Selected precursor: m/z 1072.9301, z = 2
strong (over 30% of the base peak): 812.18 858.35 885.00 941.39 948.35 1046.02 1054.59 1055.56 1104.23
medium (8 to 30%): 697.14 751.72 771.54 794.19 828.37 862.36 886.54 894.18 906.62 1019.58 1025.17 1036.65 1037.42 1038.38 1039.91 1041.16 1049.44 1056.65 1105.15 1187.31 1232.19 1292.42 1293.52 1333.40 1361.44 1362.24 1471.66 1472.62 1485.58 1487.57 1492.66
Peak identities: y6 (697.14), y7 +D (812.18), y8 +E (941.39), y9 +Y (1104.23), y10 +Q (1232.19), y11 +E (1361.44), y12 +M (1492.66), y14++ +EF (885.00), b8 (1041.16), b10 +YE (1333.40), y7-H2O (794.19), b9-NH3 (1187.31), y9 iso1 (1105.15), y11 iso1 (1362.24)
Leading candidate: FNDEFMEQYEDSQGYSR
Confidence: confident
Modifications: none
Molecular formula: C92H125N23O35S
Backbone bonds with an ion: 8 of 16
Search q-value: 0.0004
Precursor neutral mass: 2143.846 Da

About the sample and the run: Cleavage enzyme: trypsin. The fragments were produced by CID. Low-resolution MS/MS; allow 0.5 m/z on fragment masses.